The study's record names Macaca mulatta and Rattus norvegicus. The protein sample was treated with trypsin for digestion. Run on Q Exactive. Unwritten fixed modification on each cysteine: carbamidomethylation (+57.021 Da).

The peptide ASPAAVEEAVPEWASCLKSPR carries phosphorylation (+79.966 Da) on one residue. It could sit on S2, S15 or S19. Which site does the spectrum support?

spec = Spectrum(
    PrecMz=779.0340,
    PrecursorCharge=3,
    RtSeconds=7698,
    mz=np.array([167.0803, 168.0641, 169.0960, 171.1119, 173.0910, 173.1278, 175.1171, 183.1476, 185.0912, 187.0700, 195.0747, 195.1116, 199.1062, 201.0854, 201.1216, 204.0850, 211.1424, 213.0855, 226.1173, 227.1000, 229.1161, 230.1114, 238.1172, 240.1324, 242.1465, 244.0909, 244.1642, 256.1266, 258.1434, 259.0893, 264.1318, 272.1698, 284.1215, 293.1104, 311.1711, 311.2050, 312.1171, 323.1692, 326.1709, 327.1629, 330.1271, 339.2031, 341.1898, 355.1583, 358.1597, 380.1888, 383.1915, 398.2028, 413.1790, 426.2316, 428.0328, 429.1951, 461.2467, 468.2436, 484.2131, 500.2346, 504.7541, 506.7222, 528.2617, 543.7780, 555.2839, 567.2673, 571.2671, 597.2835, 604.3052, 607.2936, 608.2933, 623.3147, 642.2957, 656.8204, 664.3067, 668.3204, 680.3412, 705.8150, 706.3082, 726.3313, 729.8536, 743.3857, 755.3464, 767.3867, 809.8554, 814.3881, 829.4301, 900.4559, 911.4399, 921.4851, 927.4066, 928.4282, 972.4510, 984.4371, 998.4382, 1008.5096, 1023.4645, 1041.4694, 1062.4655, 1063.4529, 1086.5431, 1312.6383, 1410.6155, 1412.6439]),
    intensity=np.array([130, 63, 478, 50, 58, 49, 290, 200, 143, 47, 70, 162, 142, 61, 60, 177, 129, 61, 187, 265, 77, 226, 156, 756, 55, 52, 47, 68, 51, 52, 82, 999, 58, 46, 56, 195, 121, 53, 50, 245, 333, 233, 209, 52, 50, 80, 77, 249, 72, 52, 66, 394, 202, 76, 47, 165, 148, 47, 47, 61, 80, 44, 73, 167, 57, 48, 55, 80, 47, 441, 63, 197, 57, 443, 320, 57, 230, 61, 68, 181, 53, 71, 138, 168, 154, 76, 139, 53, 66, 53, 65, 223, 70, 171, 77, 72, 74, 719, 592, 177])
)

The site turns out to be S19: ASPAAVEEAVPEWASCLKS[Phospho]PR. Putting the modification on S19 matches y4 at 567.2673 and y5 at 680.3412; putting it on S15 does not. On the basis of b5 at 398.2028, y11(2+) at 705.8150 and y11 at 1410.6155, the site that fits is S19, not S2.

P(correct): 98%
Fragment ions: 175.1171: y1; 238.1172: b3-18; 240.1324: internal-PAA; 242.1465: internal-AAV; 256.1266: b3; 272.1698: y2; 312.1171: internal-EEA-18; 326.1709: internal-VPE; 327.1629: b4; 330.1271: internal-EEA; 341.1898: y3-98; 358.1597: internal-VEE; 380.1888: b5-18; 398.2028: b5; 413.1790: internal-PEW; 429.1951: internal-AVEE; 468.2436: internal-PAAVE; 484.2131: internal-PEWA; 543.7780: y9-98(2+); 567.2673: y4; 597.2835: internal-PAAVEE; 608.2933: b7-18; 656.8204: y11-98(2+); 680.3412: y5; 705.8150: y11(2+); 726.3313: y19(3+); 755.3464: b8; 829.4301: y7-98; 900.4559: y8-98; 927.4066: y7; 998.4382: y8; 1023.4645: b19-18(2+); 1086.5431: y9-98; 1312.6383: y11-98; 1410.6155: y11